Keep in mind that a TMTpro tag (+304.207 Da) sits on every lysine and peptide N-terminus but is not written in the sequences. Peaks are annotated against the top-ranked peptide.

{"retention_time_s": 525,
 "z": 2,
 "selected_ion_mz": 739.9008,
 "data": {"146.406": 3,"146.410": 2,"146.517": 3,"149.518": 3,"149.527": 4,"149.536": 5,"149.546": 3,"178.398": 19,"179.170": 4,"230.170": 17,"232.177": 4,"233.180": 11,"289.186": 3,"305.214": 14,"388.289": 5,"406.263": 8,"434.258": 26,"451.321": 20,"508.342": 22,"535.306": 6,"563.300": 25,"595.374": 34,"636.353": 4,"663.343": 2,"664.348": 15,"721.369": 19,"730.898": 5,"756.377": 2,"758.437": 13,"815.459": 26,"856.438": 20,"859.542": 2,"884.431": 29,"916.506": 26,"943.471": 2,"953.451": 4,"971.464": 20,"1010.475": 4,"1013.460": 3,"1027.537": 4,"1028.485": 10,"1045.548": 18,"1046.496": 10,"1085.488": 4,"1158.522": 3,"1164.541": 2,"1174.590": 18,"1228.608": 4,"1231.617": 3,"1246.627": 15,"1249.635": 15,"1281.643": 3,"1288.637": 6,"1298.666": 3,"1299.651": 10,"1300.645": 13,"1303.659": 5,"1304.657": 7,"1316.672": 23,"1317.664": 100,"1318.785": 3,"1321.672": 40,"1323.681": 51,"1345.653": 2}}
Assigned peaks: 451.321 -> y1 +K | 508.342 -> y2 +G | 595.374 -> y3 +S | 758.437 -> y4 +Y | 815.459 -> y5 +G | 916.506 -> y6 +T | 1045.548 -> y7 +E | 434.258 -> b1 +E | 563.300 -> b2 +E | 664.348 -> b3 +T | 721.369 -> b4 +G | 884.431 -> b5 +Y | 971.464 -> b6 +S | 1028.485 -> b7 +G | 1027.537 -> y7-H2O | 953.451 -> b6-H2O | 1010.475 -> b7-H2O | 406.263 -> a1 | 535.306 -> a2 | 636.353 -> a3 | 856.438 -> a5 | 943.471 -> a6 | 730.898 -> parent-H2O^2 | 305.214 -> cleaved tag
Peptide: EETGYSGK (prob. 99%)
PTMs: only the fixed ones | Molecular formula: C52[13C]14H105N11[15N]4O22 | Monoisotopic mass: 1477.7910 Da | Error: -2.7 ppm | Bond coverage: 7 of 7 | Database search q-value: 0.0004

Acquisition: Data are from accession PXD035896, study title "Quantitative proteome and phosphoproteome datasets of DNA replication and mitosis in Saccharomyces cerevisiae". Sample species: Saccharomyces cerevisiae. The study profiles proteome and phosphoproteome changes during S-phase progression and mitotic arrest in budding yeast. Triplicate cultures were synchronized in G1 with alpha factor and released into fresh medium (harvested at 30 and 40 min, early and late S-phase) or into nocodazole (harvested at 90 min, mitotic arrest). Samples were multiplexed with TMT isobaric tags. Recorded for this sample: strain: W303; material: cells; genotype: wild type; medium: YEPD (yeast extract, peptone, glucose); method: TMT isobaric labelling. The protein sample was treated with trypsin for digestion. Fragmentation = HCD.